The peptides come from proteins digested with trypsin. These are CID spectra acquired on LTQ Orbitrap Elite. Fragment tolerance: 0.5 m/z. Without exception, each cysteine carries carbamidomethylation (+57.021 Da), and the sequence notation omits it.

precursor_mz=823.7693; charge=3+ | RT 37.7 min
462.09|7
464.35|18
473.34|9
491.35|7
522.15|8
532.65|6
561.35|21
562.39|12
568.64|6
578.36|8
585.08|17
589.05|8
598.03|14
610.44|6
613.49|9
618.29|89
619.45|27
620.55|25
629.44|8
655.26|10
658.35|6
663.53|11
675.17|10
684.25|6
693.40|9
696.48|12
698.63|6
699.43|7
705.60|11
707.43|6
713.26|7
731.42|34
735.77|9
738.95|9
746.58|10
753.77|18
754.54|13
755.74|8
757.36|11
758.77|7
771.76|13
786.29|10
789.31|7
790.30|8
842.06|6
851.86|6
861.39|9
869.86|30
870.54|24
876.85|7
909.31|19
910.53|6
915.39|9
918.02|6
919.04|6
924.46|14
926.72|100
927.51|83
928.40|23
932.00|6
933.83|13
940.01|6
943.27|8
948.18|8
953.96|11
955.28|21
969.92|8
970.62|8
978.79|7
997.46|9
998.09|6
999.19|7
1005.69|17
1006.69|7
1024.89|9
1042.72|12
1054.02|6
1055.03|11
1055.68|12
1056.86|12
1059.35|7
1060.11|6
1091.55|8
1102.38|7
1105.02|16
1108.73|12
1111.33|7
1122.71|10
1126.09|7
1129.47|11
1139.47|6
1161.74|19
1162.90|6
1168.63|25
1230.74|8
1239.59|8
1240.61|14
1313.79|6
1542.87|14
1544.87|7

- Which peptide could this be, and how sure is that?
  - LVINQQTEEIASTDPVLGPTTSR - 99%

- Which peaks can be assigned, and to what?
  464.35 -> y4+ or y9++ | 561.35 -> y5+ | 618.29 -> y6+ | 619.45 -> y6+ M+1 | 696.48 -> b6+ | 705.60 -> b13-H2O++ | 731.42 -> y7+ | 926.72 -> b17++ | 927.51 -> y9+ | 928.40 -> y9+ M+1 | 955.28 -> b18++ | 1042.72 -> y10+ | 1054.02 -> b20++ | 1055.68 -> b9+ | 1168.63 -> b10+ | 1230.74 -> y12+ | 1239.59 -> b11+ | 1542.87 -> b14+